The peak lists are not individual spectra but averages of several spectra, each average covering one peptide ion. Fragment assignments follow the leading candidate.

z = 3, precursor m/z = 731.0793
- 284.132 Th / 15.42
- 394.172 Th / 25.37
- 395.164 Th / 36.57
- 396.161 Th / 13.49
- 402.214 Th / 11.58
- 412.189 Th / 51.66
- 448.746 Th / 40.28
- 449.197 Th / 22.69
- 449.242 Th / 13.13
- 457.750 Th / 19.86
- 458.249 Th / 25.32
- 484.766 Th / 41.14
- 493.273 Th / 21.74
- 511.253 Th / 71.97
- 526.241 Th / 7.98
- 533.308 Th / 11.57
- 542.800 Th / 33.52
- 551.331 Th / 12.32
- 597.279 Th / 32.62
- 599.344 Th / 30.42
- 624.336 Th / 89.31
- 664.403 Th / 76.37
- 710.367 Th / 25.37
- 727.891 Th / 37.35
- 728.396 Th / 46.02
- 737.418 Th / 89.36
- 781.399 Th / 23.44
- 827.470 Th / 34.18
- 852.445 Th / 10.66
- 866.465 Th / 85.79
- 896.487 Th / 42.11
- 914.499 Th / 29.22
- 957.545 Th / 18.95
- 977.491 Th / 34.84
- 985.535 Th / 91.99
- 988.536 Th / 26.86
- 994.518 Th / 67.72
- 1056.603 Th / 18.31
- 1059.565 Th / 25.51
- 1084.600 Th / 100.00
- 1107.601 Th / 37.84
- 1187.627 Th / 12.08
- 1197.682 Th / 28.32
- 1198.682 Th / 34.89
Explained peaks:
ion	m/z
y2	284.13
y3-H2O	394.17
y3-NH3	395.16
y3-NH3 iso1	396.16
y3	412.19
b8-H2O 2+	448.75
b8-NH3 2+	449.24
b8 2+	457.75
b9-NH3 2+	484.77
b9 2+	493.27
y4	511.25
b5-H2O	533.31
b10 2+	542.80
b5	551.33
b11 2+	599.34
y5	624.34
b6	664.40
b13 2+	727.89
b13 2+ iso1	728.40
y6	737.42
b7	827.47
y7	866.47
b8-H2O	896.49
b8	914.50
a9	957.55
y8-NH3	977.49
b9	985.54
y8	994.52
a10	1056.60
b10	1084.60
y9	1107.60
b11	1197.68
b11 iso1	1198.68
First choice: RPIPSIYSAVLQELLVQQH
ID confidence: very high, 99%
Monoisotopic mass: 2190.2161 Da
Stretches of unproven order: R1-S5, Q18-H19

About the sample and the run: Organism of origin: Zea mays. MS/MS fragmentation: CID.